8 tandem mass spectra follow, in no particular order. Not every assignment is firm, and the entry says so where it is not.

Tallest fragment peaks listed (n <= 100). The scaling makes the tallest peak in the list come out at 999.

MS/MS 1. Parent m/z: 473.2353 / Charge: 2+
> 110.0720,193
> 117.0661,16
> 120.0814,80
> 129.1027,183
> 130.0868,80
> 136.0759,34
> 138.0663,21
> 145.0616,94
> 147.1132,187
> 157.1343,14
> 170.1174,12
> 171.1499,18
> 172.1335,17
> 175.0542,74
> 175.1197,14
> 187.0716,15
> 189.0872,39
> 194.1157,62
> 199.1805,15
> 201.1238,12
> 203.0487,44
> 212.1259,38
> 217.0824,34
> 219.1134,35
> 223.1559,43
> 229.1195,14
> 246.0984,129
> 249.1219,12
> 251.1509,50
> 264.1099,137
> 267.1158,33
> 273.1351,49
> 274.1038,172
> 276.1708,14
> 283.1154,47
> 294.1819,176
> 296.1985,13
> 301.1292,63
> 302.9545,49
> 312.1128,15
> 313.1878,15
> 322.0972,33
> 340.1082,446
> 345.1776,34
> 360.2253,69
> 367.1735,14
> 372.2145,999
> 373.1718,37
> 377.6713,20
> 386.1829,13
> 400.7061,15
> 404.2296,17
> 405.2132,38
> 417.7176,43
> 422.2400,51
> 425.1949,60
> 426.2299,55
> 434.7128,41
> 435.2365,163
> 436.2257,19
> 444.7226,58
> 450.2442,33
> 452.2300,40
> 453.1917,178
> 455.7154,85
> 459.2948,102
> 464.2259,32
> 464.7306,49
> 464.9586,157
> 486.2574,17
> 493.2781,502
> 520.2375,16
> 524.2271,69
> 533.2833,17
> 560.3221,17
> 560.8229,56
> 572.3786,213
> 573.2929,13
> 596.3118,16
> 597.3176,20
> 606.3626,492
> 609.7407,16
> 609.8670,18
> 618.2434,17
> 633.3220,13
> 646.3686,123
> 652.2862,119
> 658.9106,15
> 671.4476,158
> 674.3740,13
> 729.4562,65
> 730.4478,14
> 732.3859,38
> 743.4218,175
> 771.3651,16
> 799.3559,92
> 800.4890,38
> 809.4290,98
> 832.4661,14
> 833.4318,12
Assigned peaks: 372.2145 -> y6^2+, 493.2781 -> y4, 606.3626 -> y5, 340.1082 -> b2, 110.0720 -> immonium H, 147.1132 -> y1, 129.1027 -> y1-18, 453.1917 -> b3, 294.1819 -> y2, 743.4218 -> y6, 652.2862 -> b5, 799.3559 -> b6, 120.0814 -> immonium F, 130.0868 -> y1-17, 175.0542 -> a1, 524.2271 -> b4, 425.1949 -> a3, 422.2400 -> y3, 251.1509 -> int(HI), 203.0487 -> b1, 223.1559 -> int(HI-28), 405.2132 -> y3-17, 450.2442 -> int(HIAQ), 322.0972 -> b2-18, 464.2259 -> prec-18^2+, 404.2296 -> y3-18, 771.3651 -> a6, 313.1878 -> int(IAQ), 312.1128 -> a2, 276.1708 -> y2-18
Peptide: (ac)-C(cam)HIAQFK
Match probability: 99%

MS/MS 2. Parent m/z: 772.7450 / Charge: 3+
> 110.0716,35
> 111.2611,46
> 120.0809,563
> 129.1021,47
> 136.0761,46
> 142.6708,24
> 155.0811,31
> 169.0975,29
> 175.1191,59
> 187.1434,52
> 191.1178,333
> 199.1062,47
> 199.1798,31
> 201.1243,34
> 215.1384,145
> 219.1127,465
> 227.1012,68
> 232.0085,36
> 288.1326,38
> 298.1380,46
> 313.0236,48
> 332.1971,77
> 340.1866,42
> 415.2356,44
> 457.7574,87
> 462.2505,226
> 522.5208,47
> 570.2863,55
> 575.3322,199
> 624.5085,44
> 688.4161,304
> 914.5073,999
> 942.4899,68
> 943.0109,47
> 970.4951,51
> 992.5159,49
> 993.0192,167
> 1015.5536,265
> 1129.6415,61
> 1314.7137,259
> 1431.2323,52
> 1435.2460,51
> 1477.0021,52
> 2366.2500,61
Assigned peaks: 914.5073 -> y8, 120.0809 -> immonium F, 219.1127 -> b2, 191.1178 -> a2, 688.4161 -> y6, 1015.5536 -> y9, 1314.7137 -> y12, 462.2505 -> y4, 575.3322 -> y5, 993.0192 -> y19^2+, 215.1384 -> int(LT), 457.7574 -> y8^2+, 332.1971 -> b3, 942.4899 -> y18^2+, 227.1012 -> int(PE), 175.1191 -> y1, 570.2863 -> int(PAESKG), 187.1434 -> int(LT-28), 199.1062 -> int(TP), 298.1380 -> int(PAE), 415.2356 -> b4-18, 340.1866 -> int(PEL), 155.0811 -> int(GP), 169.0975 -> int(PA)
Peptide: FALTGPAESKGEITPELLGVMR
Match probability: 90%
Species: Homo sapiens

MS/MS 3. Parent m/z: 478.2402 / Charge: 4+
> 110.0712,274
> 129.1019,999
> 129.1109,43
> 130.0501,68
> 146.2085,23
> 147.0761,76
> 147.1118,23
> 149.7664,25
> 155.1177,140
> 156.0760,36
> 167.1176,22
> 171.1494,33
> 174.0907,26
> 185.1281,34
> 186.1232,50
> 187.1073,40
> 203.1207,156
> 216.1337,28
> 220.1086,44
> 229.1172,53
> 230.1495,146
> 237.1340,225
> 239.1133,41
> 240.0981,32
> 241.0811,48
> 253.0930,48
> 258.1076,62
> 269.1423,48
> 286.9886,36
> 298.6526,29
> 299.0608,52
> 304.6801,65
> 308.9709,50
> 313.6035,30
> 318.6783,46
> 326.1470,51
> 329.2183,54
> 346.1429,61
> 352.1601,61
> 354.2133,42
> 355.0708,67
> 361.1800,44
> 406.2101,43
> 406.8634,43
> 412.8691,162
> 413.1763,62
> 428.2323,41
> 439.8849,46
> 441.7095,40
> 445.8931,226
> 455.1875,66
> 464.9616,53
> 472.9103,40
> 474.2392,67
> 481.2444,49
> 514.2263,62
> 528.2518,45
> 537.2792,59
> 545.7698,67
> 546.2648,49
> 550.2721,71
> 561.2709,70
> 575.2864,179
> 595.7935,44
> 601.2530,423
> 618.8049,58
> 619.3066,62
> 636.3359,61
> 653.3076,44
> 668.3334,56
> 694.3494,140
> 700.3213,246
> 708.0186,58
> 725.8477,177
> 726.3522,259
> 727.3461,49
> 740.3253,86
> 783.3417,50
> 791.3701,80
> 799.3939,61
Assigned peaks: 601.2530 -> y5, 110.0712 -> immonium H, 726.3522 -> y13^2+ 13C, 700.3213 -> y6, 445.8931 -> y12^3+, 575.2864 -> b5, 725.8477 -> y13^2+, 412.8691 -> y11^3+, 230.1495 -> b2, 791.3701 -> y14^2+, 147.0761 -> y1, 550.2721 -> y10^2+, 130.0501 -> y1-17, 474.2392 -> int(KVMD), 455.1875 -> int(STHE), 619.3066 -> y11^2+ 13C, 258.1076 -> y2-18, 514.2263 -> y4, 413.1763 -> y3, 346.1429 -> int(VMD), 352.1601 -> int(DVH), 799.3939 -> y7, 618.8049 -> y11^2+, 668.3334 -> y12^2+, 329.2183 -> b3, 326.1470 -> int(STH), 406.2101 -> b7^2+
Peptide: TKVMDVHDGKVVSTHEQ
Match probability: 99%
Species: Homo sapiens

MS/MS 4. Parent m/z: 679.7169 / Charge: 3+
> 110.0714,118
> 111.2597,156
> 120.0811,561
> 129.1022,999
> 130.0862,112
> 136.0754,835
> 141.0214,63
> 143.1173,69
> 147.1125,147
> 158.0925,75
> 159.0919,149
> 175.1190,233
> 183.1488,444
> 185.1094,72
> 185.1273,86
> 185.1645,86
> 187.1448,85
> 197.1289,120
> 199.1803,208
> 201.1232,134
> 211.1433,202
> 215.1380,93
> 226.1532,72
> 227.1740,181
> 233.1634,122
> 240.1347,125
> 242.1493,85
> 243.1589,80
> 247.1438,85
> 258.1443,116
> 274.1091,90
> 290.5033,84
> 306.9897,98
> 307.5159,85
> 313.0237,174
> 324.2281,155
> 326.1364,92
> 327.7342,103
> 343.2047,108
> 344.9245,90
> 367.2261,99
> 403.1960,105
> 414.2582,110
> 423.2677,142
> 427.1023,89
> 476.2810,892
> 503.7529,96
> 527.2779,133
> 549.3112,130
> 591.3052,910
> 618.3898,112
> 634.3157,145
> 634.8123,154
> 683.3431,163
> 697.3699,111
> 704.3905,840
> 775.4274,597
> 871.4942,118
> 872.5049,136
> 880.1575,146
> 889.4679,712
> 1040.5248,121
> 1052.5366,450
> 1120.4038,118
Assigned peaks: 591.3052 -> y5, 476.2810 -> y4, 704.3905 -> y6, 136.0754 -> immonium Y, 889.4679 -> y8, 775.4274 -> y7, 1052.5366 -> y9, 183.1488 -> int(PL-28), 175.1190 -> y1, 199.1803 -> int(LI-28), 211.1433 -> int(PL), 227.1740 -> int(LI), 324.2281 -> int(PLI), 201.1232 -> int(SL), 549.3112 -> b4, 240.1347 -> b2-18, 197.1289 -> int(LT-18), 258.1443 -> b2, 403.1960 -> b3-18, 215.1380 -> int(LT), 185.1273 -> int(AI), 187.1448 -> int(LT-28), 158.0925 -> y1-17, 226.1532 -> int(KP)
Peptide: KEYKPLIIYNAIDSLTR
Match probability: 99%
Species: Homo sapiens

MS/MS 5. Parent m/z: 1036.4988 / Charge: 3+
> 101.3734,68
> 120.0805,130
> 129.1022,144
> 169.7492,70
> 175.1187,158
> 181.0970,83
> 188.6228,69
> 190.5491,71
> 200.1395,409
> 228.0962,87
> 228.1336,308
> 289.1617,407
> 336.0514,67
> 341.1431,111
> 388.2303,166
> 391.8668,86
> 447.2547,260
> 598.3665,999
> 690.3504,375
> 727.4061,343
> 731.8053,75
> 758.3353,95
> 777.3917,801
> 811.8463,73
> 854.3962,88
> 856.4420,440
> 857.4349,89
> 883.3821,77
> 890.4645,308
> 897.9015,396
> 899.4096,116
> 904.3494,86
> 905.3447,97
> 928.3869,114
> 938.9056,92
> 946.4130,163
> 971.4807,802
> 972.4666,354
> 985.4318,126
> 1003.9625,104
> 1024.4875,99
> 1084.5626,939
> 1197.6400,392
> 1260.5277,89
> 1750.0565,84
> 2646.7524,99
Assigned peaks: 598.3665 -> y5, 1084.5626 -> y9, 971.4807 -> y8, 200.1395 -> a2, 289.1617 -> y2, 1197.6400 -> y10, 727.4061 -> y6, 228.1336 -> b2, 388.2303 -> y3, 946.4130 -> b17-18^2+, 175.1187 -> y1, 120.0805 -> immonium F, 758.3353 -> b13-18^2+, 857.4349 -> y16-18^2+
Peptide: NLDEEKQQQDFSASSTTILDEEPIVNR with an M+1 precursor
Match probability: 80%

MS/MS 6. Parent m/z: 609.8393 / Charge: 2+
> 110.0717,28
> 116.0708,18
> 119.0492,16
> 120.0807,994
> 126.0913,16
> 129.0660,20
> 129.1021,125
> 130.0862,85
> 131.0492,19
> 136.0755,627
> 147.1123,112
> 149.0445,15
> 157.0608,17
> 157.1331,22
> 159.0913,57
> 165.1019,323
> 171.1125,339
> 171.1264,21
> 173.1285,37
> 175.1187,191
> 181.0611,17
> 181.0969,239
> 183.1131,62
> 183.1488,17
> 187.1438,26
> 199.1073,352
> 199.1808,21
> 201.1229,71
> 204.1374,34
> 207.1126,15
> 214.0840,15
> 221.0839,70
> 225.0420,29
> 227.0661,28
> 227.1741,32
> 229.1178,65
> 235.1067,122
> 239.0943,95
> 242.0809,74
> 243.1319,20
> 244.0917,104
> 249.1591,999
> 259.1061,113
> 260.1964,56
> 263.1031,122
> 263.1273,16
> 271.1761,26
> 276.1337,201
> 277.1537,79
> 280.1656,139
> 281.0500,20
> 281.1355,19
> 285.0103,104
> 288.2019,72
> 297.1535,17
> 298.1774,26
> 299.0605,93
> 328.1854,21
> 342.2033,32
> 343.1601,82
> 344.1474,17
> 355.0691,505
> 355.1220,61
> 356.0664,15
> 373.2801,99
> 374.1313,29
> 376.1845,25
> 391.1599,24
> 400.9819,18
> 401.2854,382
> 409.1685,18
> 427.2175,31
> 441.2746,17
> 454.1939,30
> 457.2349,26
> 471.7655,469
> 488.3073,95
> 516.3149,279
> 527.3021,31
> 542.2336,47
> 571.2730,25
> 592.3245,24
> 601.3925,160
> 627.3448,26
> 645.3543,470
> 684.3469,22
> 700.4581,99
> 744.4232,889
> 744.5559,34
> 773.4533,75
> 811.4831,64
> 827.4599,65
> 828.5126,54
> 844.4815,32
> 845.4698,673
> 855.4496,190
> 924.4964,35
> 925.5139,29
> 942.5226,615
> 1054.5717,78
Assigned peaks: 249.1591 -> a2, 744.4232 -> y6, 845.4698 -> y7, 136.0755 -> immonium Y, 942.5226 -> y8, 645.3543 -> y5, 471.7655 -> y8^2+, 401.2854 -> y3, 199.1073 -> int(PT), 171.1125 -> int(PT-28), 516.3149 -> y4, 181.0969 -> int(PT-18), 175.1187 -> y1, 280.1656 -> int(PTV-18), 277.1537 -> b2, 288.2019 -> y2, 201.1229 -> int(TV), 229.1178 -> int(VE), 827.4599 -> y7-18, 183.1131 -> int(TV-18), 173.1285 -> int(TV-28), 342.2033 -> int(DIL), 227.1741 -> int(IL), 427.2175 -> int(PTVE), 627.3448 -> y5-18, 271.1761 -> y2-17, 298.1774 -> int(PTV), 199.1808 -> int(IL-28)
Peptide: YIPTVEDILR
Match probability: 99%
Species: Homo sapiens

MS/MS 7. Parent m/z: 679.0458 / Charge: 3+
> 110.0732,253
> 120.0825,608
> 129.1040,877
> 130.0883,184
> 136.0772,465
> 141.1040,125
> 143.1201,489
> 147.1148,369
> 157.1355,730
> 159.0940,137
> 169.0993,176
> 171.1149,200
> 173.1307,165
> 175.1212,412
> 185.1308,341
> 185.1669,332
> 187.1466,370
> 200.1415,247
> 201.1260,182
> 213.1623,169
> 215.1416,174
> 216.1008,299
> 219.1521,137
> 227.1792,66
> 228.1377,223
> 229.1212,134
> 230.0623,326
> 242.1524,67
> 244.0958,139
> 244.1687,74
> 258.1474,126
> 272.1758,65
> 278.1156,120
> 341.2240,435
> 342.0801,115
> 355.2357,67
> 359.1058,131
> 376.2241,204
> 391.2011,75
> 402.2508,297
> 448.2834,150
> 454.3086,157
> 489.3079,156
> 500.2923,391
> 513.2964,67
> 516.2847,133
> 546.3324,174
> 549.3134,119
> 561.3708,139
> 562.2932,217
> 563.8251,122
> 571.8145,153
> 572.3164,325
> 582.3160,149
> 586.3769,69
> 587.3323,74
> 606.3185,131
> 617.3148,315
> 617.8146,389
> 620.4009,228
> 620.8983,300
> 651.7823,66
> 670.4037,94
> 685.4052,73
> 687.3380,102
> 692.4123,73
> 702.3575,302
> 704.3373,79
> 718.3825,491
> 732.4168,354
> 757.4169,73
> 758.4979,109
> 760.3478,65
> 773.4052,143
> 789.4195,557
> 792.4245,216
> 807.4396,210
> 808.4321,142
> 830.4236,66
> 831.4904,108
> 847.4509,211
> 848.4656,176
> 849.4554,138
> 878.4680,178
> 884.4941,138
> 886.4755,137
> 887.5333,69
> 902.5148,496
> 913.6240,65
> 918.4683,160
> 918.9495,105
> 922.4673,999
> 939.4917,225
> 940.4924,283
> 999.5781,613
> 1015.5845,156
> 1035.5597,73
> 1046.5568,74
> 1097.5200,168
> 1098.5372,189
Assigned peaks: 129.1040 -> y1-18, 789.4195 -> y8, 902.5148 -> y9, 718.3825 -> y7, 147.1148 -> y1, 562.2932 -> y5, 376.2241 -> y3, 130.0883 -> y1-17, 1015.5845 -> y10, 884.4941 -> y9-18
Peptide: (ac)-PNSNPKIVQLLAGVADQTK
Match probability: 90%
Species: Homo sapiens

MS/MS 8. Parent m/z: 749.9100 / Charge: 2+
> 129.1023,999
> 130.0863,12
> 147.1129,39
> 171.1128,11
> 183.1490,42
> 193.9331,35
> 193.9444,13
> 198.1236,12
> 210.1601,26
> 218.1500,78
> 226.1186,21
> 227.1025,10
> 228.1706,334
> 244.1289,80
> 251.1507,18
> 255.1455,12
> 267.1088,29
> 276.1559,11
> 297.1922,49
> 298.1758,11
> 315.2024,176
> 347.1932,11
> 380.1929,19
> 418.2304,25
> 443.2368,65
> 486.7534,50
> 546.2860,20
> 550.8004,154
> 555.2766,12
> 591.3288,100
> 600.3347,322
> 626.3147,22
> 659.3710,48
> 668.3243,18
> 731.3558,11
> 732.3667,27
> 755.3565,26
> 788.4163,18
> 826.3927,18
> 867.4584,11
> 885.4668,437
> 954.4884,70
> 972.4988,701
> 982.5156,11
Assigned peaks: 129.1023 -> y1-18, 972.4988 -> y9, 885.4668 -> y8, 228.1706 -> int(KV), 600.3347 -> y11^2+, 315.2024 -> int(VKS), 550.8004 -> y10^2+, 591.3288 -> y11-18^2+, 218.1500 -> y2, 954.4884 -> y9-18, 443.2368 -> y8^2+, 486.7534 -> y9^2+, 297.1922 -> int(VKS-18), 659.3710 -> y6, 147.1129 -> y1, 418.2304 -> y4, 546.2860 -> y5, 668.3243 -> int(PELQAE), 788.4163 -> y7, 130.0863 -> y1-17, 867.4584 -> y8-18, 347.1932 -> y3, 227.1025 -> int(PE)
Peptide: (ac)-EKVKSPELQAEAK
Match probability: 99%
Species: Homo sapiens

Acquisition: The sample under study is from Homo sapiens. Fragmentation | HCD.